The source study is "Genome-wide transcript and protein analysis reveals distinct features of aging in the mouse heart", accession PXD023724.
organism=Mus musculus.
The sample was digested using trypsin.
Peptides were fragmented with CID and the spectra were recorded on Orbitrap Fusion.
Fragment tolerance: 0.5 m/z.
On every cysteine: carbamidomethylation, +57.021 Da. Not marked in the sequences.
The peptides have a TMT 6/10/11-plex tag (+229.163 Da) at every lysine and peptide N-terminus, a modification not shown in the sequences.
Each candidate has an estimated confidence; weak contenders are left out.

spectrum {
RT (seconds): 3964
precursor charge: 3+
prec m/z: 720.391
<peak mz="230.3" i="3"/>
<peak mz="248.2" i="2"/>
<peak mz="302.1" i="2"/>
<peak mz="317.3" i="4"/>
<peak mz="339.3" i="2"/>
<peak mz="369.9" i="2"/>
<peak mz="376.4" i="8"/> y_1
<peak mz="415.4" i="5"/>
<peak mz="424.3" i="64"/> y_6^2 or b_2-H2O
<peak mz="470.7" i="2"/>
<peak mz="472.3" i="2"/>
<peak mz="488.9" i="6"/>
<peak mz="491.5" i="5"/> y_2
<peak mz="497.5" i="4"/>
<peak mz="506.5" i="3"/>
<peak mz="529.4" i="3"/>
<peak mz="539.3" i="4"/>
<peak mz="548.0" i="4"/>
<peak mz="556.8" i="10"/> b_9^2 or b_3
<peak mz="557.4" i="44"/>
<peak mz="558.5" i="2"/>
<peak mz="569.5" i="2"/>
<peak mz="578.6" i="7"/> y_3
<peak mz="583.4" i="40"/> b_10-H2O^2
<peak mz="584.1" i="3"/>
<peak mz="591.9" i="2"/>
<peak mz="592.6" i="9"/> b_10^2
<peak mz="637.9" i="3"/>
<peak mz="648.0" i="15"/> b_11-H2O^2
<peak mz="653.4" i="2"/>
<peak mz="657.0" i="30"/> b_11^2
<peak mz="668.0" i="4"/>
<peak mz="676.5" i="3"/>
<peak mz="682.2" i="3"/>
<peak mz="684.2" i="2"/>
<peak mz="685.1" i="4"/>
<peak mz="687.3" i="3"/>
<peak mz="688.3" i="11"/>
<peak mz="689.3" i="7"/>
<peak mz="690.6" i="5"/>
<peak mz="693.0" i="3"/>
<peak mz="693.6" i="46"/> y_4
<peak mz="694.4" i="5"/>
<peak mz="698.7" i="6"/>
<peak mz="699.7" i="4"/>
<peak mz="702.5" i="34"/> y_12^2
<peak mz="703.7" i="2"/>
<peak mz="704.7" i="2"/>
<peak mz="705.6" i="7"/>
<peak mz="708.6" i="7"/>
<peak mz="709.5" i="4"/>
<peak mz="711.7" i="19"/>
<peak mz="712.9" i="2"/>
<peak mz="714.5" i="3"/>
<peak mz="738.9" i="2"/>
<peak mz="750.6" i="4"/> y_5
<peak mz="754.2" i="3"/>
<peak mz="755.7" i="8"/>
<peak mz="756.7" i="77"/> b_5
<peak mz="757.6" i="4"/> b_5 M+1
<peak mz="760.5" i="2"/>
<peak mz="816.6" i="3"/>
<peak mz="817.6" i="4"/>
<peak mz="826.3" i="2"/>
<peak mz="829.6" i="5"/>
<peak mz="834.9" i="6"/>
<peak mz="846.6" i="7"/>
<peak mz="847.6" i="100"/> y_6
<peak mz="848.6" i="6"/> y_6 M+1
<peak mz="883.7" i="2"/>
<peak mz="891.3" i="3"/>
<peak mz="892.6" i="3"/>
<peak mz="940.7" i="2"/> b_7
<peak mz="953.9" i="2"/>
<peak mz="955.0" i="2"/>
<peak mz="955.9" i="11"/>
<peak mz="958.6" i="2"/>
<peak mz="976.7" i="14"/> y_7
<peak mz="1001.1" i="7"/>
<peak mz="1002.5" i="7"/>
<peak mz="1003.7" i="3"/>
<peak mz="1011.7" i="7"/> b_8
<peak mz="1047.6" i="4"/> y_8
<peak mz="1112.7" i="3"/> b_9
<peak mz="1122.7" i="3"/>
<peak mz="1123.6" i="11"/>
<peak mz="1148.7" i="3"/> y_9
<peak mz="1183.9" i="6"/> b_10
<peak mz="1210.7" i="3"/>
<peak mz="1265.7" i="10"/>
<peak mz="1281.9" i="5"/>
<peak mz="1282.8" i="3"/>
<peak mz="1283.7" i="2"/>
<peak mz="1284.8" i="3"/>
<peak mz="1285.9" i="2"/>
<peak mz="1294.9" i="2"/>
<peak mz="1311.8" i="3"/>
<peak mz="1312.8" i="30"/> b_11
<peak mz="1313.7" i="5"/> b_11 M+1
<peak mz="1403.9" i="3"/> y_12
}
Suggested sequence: LVNTVPSATAEPGDSDK
Certainty: 0.99
Runners-up: none
Modified residues: only the fixed ones | Molecular formula: C87[13C]8H157N21[15N]2O33 | Protein match: Probable cysteine--tRNA ligase, mitochondrial (Cars2, Q8BYM8) | Species: Mus musculus | Order not shown by the fragments: L1-V5, P6-S7